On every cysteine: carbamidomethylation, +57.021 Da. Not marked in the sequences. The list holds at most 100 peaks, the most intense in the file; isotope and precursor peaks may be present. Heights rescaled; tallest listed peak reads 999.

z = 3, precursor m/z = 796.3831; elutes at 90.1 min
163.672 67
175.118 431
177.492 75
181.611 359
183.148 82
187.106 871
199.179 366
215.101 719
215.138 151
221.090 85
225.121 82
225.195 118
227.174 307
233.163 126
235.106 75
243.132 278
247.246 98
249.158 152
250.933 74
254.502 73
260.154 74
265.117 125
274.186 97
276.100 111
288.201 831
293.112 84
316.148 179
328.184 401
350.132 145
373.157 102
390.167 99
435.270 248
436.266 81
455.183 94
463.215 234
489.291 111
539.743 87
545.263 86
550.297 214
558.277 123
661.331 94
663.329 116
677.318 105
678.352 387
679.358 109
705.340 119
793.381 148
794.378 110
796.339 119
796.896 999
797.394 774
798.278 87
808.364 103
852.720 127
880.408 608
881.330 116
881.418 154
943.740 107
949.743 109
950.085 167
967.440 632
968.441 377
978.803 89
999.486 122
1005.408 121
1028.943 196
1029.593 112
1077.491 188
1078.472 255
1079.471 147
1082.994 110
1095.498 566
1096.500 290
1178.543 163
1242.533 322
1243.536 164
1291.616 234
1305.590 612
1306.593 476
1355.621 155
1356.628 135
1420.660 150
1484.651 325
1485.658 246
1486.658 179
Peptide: DVLFSDLIELM[Oxidation]QSSDQDFLR
Estimated confidence: 0.99
Calculated monoisotopic mass: 2386.1362 Da
Precursor mass error: -3.7 ppm
Bonds covered: 14 of 19
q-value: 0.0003
Source protein: Unconventional myosin-If (Myo1f, P70248)
Position in protein: 522-541
Taxon: Mus musculus
Measured neutral mass: 2386.127 Da
Residues whose order the peaks leave open: D1-V2, F4-I8
Fragment annotation: 175.118 = y1, 187.106 = a2, 199.179 = internal LI-CO, 215.101 = b2, 215.138 = internal IE-CO, 225.121 = internal IE-H2O, 227.174 = internal LI, 235.106 = internal FS, 243.132 = internal IE, 276.100 = internal M[Oxidation]Q, 288.201 = y2, 316.148 = internal SDL, 328.184 = b3, 350.132 = internal FSD, 390.167 = internal ELM[Oxidation], 435.270 = y3, 463.215 = internal LFSD, 539.743 = y9-NH3^2+, 550.297 = y4, 661.331 = y5-NH3, 678.352 = y5, 679.358 = y5 13C, 793.381 = y6, 794.378 = y6 13C, 880.408 = y7, 881.418 = y7 13C, 967.440 = y8, 968.441 = y8 13C, 1077.491 = y9-H2O, 1078.472 = y9-NH3, 1079.471 = y9-NH3 13C, 1095.498 = y9, 1096.500 = y9 13C, 1178.543 = y10-CH4SO, 1242.533 = y10, 1243.536 = y10 13C, 1291.616 = y11-CH4SO, 1355.621 = y11, 1356.628 = y11 13C, 1420.660 = y12-CH4SO, 1484.651 = y12, 1485.658 = y12 13C, 1486.658 = y12 13C2

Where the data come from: The biological material was derived from Mus musculus. Conditions of this sample: material: neutrophils; treatment: fMLP; bait GST-Rac1-G15A; extract: GST-Rac1-G15A pull-down, high-pH reversed-phase fractions. Peptides were produced with trypsin as the protease. Mass spectrometer Orbitrap Fusion Lumos, fragmentation HCD.